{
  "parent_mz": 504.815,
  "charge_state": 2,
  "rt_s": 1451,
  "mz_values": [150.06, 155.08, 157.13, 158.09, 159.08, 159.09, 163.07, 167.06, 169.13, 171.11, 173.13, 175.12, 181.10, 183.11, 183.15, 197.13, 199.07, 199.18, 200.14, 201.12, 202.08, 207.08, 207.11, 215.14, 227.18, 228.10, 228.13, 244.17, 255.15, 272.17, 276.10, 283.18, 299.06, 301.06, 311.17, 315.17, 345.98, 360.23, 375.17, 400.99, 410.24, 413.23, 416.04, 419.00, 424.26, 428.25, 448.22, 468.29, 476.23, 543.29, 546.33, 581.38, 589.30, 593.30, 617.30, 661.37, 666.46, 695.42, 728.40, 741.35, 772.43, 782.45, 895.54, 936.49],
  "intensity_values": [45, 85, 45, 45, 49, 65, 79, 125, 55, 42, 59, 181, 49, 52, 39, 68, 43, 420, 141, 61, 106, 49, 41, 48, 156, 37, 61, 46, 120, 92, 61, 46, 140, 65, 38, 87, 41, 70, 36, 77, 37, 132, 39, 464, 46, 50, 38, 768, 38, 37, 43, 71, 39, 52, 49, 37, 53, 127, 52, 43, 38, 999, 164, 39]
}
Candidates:
- ILSNIPVPR 0.99
PTMs: none; Backbone bonds with an ion: 7 of 8; Precursor neutral mass: 1007.615 Da; Order not shown by the fragments: P6-V7
Identified fragments: 782.45 y7, 468.29 y4, 199.18 a2, 175.12 y1, 895.54 y8, 227.18 b2, 200.14 internal NI-CO, 695.42 y6, 255.15 y2-NH3, 202.08 internal SN, 272.17 y2, 315.17 internal LSN, 581.38 y5, 197.13 internal PV, 201.12 internal LS, 228.13 internal NI, 173.13 internal LS-CO, 169.13 internal PV-CO, 183.11 internal LS-H2O, 428.25 b4, 424.26 internal NIPV, 158.09 y1-NH3, 410.24 b4-H2O

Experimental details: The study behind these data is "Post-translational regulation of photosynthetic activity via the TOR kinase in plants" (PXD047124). Species: Nicotiana benthamiana. Sample details: material: leaf; treatment: vehicle (DMSO). Digestion: trypsin. Fragmentation was carried out by HCD, with Q Exactive as the instrument.